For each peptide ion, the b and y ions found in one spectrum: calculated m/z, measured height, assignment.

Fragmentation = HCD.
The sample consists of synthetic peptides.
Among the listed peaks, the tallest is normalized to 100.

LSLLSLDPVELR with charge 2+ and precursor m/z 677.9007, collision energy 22
175.119 6 y1
201.123 15 b2
288.203 11 y2
314.207 70 b3
417.246 6 y3
427.292 53 b4
464.759 2 y8^2+
514.324 23 b5
516.314 1 y4
521.301 10 y9^2+
577.843 37 y10^2+
613.367 69 y5
621.359 7 y11^2+
627.408 17 b6
728.394 73 y6
742.435 21 b7
841.478 40 y7
928.510 100 y8
938.556 1 b9
1041.594 29 y9
1067.598 2 b10
1154.678 4 y10
1241.710 2 y11

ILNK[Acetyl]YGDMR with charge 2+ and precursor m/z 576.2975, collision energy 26
175.119 5 y1
227.175 27 b2
306.159 38 y2
341.218 7 b3
406.192 3 y6^2+
421.186 3 y3
463.213 32 y7^2+
478.208 26 y4
511.324 13 b4
519.755 23 y8^2+
641.271 54 y5
674.387 3 b5
811.377 25 y6
846.436 4 b7
925.420 100 y7
1038.504 16 y8

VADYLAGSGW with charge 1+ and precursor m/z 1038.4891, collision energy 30
171.113 14 b2
205.097 13 y1
262.119 26 y2
286.140 100 b3
349.151 14 y3
406.172 13 y4
449.203 56 b4
477.209 46 y5
562.287 47 b5
590.293 12 y6
633.324 21 b6
690.346 11 b7

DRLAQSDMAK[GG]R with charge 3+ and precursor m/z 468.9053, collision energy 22
175.119 13 y1
244.651 9 y3^2+
272.135 5 b2
292.661 27 b5^2+
310.171 31 y4^2+
336.177 9 b6^2+
367.684 12 y5^2+
385.219 6 b3
393.691 26 b7^2+
411.200 20 y6^2+
417.257 35 y2
456.257 47 b4
459.211 7 b8^2+
488.294 100 y3
584.315 52 b5
619.334 75 y4
671.347 20 b6
734.361 29 y5
786.374 77 b7
821.393 44 y6
917.415 15 b8

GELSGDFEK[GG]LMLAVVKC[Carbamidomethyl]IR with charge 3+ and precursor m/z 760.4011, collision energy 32
175.119 17 y1
187.071 48 b2
300.155 22 b3
387.187 12 b4
387.736 10 y6^2+
423.255 11 y7^2+
448.234 19 y3
479.797 5 y8^2+
545.317 6 y9^2+
576.329 32 y4
601.859 9 y10^2+
675.397 42 y5
722.928 18 y11^2+
774.465 45 y6
787.449 16 y12^2+
845.503 66 y7
860.984 32 y13^2+
918.497 17 y14^2+
947.008 53 y15^2+
958.587 43 y8
990.524 100 y16^2+
1047.066 22 y17^2+
1077.485 8 b9
1089.627 39 y9
1190.569 9 b10
1202.711 25 y10
1321.609 7 b11

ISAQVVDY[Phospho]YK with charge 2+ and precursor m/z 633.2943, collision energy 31
147.113 5 y1
201.123 25 b2
272.160 3 b3
310.176 10 y2
384.154 3 y5^2+
400.219 12 b4
497.718 3 y7^2+
499.287 6 b5
533.236 2 y8^2+
553.206 25 y3
668.233 53 y4
767.301 100 y5
866.370 79 y6
994.428 3 y7
1065.465 33 y8
1152.497 43 y9